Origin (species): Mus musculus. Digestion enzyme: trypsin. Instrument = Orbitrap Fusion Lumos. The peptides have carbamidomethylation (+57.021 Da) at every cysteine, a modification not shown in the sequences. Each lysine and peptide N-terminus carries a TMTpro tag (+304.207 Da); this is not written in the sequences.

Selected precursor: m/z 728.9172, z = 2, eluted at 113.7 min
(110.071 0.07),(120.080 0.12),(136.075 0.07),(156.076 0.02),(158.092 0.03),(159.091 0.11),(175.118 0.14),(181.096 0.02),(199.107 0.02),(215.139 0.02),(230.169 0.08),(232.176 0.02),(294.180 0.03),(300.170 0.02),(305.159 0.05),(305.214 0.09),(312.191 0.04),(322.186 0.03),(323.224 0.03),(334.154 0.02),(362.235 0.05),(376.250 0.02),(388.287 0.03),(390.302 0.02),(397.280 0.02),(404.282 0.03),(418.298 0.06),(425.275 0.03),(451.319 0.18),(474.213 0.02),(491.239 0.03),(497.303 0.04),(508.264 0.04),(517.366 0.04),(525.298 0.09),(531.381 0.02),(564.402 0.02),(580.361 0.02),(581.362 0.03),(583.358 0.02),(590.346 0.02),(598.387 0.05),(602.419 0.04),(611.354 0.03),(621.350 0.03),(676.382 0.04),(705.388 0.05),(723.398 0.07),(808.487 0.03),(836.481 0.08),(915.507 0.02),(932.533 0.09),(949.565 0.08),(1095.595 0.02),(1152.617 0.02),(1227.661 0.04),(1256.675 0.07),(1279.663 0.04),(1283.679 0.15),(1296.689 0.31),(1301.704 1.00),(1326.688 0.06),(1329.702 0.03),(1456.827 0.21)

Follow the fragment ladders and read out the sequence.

With m/z 728.9172 and charge 2+, the precursor has a neutral mass of 1455.820 Da.

With water plus a proton (19.018) as the starting point, the y ladder from the C-terminus reads:
y1 175.118: +156.100 = R
y2 322.186: +147.068 = F
y3 508.264: +186.078 = W
y4 621.350: +113.086 = L/I
y? 932.533: +311.183 = a stretch of undetermined residues
y? 1095.595: +163.062 = Y
Subtracting the last y ion from MH+: 361.23 = G with the terminal +304.21

The b series is read from the N-terminus and starts from a proton (1.007):
b1 362.235: +361.228 = G with the terminal +304.21
b2 525.298: +163.063 = Y
b4 723.398: +198.100 = a gap that may be P + T (this step gives no order)
b5 836.481: +113.083 = L/I
b6 949.565: +113.084 = L/I
The last b ion falls 489.25 short of MH+ minus water, which corresponds to a stretch of undetermined residues

Partial sequence: GY[198.100]LLWFR. Read L as L or I.

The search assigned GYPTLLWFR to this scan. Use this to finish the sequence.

PT weighs 198.100, for the gap of 198.100.
Its calculated mass is 1455.820 Da, and the precursor gives 1455.820.

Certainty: confident
Labelled peaks: [(1456.827, "prec+"), (175.118, "y1+"), (120.080, "immonium F"), (159.091, "immonium W"), (932.533, "y7+"), (525.298, "b2+"), (305.214, "cleaved tag"), (836.481, "b5+"), (949.565, "b6+"), (136.075, "immonium Y"), (723.398, "b4+"), (362.235, "b1+"), (705.388, "b4-H2O+"), (305.159, "y2-NH3+"), (312.191, "int PTL"), (497.303, "a2+"), (508.264, "y3+"), (491.239, "y3-NH3+"), (425.275, "int PTLL"), (158.092, "y1-NH3+"), (808.487, "a5+"), (621.350, "y4+"), (294.180, "int PTL-H2O"), (322.186, "y2+"), (611.354, "int PTLLW"), (1095.595, "y8+"), (915.507, "y7-NH3+")]